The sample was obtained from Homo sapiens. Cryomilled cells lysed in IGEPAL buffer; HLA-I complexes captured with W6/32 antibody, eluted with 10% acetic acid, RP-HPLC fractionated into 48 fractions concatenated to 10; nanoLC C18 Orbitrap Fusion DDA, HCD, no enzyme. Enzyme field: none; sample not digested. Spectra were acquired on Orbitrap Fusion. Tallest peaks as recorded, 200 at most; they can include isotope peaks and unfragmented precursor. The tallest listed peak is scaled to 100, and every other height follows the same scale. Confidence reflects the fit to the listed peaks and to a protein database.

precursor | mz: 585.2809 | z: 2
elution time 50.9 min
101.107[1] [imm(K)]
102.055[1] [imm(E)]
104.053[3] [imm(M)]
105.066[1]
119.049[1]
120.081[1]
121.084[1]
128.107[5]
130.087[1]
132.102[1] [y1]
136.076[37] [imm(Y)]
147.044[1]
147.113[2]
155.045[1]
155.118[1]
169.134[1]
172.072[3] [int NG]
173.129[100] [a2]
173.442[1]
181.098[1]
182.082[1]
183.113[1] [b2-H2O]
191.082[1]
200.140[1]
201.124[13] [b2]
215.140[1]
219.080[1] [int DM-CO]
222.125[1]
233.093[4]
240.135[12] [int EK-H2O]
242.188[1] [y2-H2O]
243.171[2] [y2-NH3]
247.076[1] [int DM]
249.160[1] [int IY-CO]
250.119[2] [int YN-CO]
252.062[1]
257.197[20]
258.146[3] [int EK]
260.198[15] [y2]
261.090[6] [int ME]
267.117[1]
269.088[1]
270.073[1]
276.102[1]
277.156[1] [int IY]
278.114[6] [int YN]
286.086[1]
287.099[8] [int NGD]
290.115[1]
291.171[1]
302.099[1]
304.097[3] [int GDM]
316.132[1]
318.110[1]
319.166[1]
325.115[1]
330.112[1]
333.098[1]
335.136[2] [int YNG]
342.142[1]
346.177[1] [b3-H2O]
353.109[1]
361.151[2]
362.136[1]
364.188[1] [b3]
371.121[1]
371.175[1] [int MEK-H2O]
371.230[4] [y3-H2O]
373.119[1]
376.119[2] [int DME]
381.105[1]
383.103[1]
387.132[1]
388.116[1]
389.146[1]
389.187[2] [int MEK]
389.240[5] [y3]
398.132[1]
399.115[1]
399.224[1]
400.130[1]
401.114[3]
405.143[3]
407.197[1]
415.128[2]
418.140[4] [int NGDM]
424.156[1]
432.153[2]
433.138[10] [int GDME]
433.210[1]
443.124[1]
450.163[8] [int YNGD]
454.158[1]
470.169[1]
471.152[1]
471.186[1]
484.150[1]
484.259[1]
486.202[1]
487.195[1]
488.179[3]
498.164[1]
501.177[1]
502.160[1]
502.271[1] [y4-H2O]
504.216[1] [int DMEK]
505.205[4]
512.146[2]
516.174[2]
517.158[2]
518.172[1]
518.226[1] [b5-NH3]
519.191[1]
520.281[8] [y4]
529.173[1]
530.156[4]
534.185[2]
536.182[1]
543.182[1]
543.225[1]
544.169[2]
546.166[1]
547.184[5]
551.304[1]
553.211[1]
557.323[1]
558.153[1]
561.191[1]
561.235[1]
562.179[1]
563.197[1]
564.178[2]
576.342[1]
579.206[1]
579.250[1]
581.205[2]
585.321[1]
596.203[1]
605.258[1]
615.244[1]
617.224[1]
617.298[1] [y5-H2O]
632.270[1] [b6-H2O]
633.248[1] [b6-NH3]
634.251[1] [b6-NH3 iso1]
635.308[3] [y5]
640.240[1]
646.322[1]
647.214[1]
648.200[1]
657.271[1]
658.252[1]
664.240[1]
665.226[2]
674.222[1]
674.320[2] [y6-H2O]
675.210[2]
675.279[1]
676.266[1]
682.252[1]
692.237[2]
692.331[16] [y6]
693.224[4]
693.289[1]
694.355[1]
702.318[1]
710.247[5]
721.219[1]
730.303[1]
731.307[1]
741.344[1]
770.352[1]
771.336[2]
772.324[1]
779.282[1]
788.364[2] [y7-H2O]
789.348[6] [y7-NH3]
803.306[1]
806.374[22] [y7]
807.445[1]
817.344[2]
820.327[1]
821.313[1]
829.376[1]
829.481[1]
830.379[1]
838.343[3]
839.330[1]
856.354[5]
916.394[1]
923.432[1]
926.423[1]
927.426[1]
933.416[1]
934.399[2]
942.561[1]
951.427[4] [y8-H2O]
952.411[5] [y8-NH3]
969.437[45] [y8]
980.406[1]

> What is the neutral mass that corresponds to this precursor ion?
1168.547 Da, where the mass equals 2 times (m/z − 1.00728).

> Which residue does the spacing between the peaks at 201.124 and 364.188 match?
Taking the difference yields 163.064, in agreement with tyrosine (Y), residue mass 163.063.

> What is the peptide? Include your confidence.
SIYNGDMEKI, almost certain